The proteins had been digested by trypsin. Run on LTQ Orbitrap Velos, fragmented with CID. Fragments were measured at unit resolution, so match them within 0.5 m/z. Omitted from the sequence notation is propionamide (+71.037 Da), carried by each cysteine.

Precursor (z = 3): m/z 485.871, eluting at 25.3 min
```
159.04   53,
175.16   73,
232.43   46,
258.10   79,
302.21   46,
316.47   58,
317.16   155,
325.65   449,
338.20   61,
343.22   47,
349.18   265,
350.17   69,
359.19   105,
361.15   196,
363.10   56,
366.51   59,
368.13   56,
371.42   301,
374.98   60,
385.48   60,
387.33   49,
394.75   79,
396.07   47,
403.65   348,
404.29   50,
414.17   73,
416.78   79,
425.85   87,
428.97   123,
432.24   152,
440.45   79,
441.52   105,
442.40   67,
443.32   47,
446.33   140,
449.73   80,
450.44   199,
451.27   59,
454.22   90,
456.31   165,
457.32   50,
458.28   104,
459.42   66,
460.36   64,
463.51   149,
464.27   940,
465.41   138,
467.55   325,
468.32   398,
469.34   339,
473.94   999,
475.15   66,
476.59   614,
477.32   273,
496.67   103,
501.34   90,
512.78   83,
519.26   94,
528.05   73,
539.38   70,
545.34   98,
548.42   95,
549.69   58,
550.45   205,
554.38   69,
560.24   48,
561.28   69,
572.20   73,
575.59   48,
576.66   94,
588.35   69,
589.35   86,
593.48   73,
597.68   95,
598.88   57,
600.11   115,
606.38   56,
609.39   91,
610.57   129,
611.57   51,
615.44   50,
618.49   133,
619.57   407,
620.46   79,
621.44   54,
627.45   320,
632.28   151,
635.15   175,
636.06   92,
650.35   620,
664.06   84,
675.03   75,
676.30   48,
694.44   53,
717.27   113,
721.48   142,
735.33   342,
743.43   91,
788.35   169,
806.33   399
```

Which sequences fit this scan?
SDGTASSEAWDSSR
ID confidence: 0.99
Next best: none

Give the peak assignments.
159.04,W immonium
325.65,y5(2+)
343.22,b4-H2O
349.18,y3
350.17,y3 iso1
359.19,b8-H2O(2+)
361.15,b4
403.65,b9(2+)
414.17,b5-H2O
425.85,y7(2+)
432.24,b5
464.27,y4
465.41,y4 iso1
496.67,b10(2+)
512.78,y9(2+)
519.26,b6
545.34,b11-H2O(2+)
548.42,y10(2+)
606.38,b7
627.45,y12(2+)
632.28,y5-H2O or b13-H2O(2+)
650.35,y5
717.27,b8-H2O
721.48,y6
735.33,b8
788.35,b9-H2O
806.33,b9

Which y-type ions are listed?
y3, y4, y5, y6, y7, y9, y10 and y12.

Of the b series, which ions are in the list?
b4, b5, b6, b7, b8, b9 and b10.